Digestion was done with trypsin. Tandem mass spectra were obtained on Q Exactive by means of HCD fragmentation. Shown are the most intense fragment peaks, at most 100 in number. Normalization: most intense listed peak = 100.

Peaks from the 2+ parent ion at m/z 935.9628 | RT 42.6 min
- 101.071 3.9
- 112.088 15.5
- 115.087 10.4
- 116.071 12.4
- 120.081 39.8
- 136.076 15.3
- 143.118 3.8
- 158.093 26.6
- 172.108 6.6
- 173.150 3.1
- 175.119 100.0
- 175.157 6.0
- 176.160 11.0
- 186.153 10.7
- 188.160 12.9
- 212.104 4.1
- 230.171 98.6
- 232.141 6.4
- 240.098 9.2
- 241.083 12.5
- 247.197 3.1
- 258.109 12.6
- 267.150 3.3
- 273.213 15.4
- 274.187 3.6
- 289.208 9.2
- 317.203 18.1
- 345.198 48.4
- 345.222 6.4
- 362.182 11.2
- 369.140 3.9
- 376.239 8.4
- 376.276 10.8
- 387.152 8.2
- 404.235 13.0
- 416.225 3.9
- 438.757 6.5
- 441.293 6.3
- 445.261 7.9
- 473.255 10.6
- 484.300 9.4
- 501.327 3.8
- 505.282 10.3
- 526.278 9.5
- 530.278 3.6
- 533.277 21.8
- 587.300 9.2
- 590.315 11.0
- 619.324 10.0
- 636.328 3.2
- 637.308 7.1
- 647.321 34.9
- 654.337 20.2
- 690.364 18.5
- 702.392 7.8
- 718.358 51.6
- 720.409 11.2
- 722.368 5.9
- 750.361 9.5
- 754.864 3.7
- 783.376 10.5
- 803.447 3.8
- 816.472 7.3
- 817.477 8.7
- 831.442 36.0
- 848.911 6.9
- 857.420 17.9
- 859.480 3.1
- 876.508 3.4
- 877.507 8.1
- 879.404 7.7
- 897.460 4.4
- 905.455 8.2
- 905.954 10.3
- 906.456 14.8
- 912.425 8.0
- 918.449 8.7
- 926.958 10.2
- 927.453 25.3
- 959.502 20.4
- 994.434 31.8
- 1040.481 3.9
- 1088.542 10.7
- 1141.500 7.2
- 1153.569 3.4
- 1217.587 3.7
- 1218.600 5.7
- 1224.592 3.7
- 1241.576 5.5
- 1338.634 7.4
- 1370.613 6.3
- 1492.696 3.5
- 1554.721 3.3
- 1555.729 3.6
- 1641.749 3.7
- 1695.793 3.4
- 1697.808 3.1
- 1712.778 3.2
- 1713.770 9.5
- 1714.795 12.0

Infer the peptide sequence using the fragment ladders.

The precursor ion (m/z 935.9628, charge 2+) has a neutral mass of 1869.911 Da.

y ladder (C-terminus first), start = water + proton (19.018):
y1 175.119: +156.101 = R
y2 232.141: +57.022 = G
y4 526.278: +294.137 = maybe F + F
y5 654.337: +128.059 = Q
y6 783.376: +129.039 = E
y7 912.425: +129.049 = E
y8 1040.481: +128.056 = Q
y9 1153.569: +113.088 = L/I
y10 1224.592: +71.023 = A
y11 1338.634: +114.042 = N
y13 1554.721: +216.087 = a gap consistent with D + T, or E + S
Spacing between the final y ion and MH+: 316.20 = S with the terminal +229.16

b series from the N-terminal end, starting value H+ (1.007):
b1 317.203: +316.196 = S with the terminal +229.16
b2 404.235: +87.032 = S
b3 533.277: +129.042 = E
b4 647.321: +114.044 = N
b5 718.358: +71.037 = A
b6 831.442: +113.084 = L/I
b7 959.502: +128.060 = Q
b8 1088.542: +129.040 = E
b9 1217.587: +129.045 = E

The steps fix [TMT6plex]-SSENALQEEQ{294.137}GR, where a mass stands for residues that they leave open. L stands for leucine or isoleucine, which have the same mass.

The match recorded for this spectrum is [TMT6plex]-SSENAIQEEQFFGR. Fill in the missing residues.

FF weighs 294.137, for the gap of 294.137.
Peptide mass: 1869.906 Da (calculated).

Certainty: 99%
Interpreted peaks:
  101.071 immonium Q
  112.088 immonium R-NH3
  120.081 immonium F
  158.093 y1-NH3
  175.119 y1
  230.171 intact tag
  232.141 y2
  240.098 internal QE-H2O
  258.109 internal QE
  289.208 a1
  317.203 b1
  362.182 y3-NH3
  369.140 internal QEE-H2O
  376.239 a2
  387.152 internal QEE
  404.235 b2
  505.282 a3
  526.278 y4
  533.277 b3
  619.324 a4
  637.308 y5-NH3
  647.321 b4
  654.337 y5
  690.364 a5
  718.358 b5
  783.376 y6
  803.447 a6
  831.442 b6
  912.425 y7
  926.958 parent-H2O++
  927.453 parent-NH3++
  959.502 b7
  1040.481 y8
  1088.542 b8
  1153.569 y9
  1217.587 b9
  1224.592 y10
  1338.634 y11
  1554.721 y13
  1555.729 y13 13C